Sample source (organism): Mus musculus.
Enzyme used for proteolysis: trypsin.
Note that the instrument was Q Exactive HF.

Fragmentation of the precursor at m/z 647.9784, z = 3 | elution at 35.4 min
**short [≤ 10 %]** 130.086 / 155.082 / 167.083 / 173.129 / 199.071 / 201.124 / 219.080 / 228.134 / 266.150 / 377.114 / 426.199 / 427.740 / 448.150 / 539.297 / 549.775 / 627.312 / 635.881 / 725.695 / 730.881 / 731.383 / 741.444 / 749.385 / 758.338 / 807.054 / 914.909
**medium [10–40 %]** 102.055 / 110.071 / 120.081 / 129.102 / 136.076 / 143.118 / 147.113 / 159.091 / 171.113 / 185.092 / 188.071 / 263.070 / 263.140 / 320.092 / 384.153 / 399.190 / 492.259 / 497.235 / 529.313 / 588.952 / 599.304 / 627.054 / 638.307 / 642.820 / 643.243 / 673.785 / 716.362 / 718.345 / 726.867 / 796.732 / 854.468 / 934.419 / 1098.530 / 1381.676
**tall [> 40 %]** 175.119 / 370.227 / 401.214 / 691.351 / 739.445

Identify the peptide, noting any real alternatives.
LGGDM[+15.9949]APSVDEDPLKPER
Chance of being right: 0.99

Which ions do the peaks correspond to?
175.12 [y_1 +R], 401.21 [y_3 +PE], 529.31 [y_4 +K], 739.45 [y_6 +PL], 370.23 [y_6^2], 854.47 [y_7 +D], 427.74 [y_7^2], 492.26 [y_8^2 +E], 1098.53 [y_9 +D], 549.78 [y_9^2], 599.30 [y_10^2 +V], 642.82 [y_11^2 +S], 1381.68 [y_12 +P], 691.35 [y_12^2], 726.87 [y_13^2 +A], 914.91 [y_17^2], 171.11 [b_2 +LG], 228.13 [b_3 +G], 718.35 [y_13-NH3^2], 426.20 [b_5-CH4SO], 497.24 [b_6-CH4SO], 143.12 [a_2], 167.08 [internal-PS-H2O], 185.09 [internal-PS], 219.08 [internal-M[+15.9949]A], 263.07 [internal-DM[+15.9949]], 320.09 [internal-GDM[+15.9949]], 377.11 [internal-GGDM[+15.9949]], 399.19 [internal-PSVD], 102.06 [immonium E]

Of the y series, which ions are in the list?
y1, y3, y4, y6, y7, y8, y9, y10, y11, y12, y13 and y17.

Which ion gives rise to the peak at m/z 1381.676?
Peak m/z 1381.676 -> y_12: the last 12 residues (PSVDEDPLKPER), charge 1+.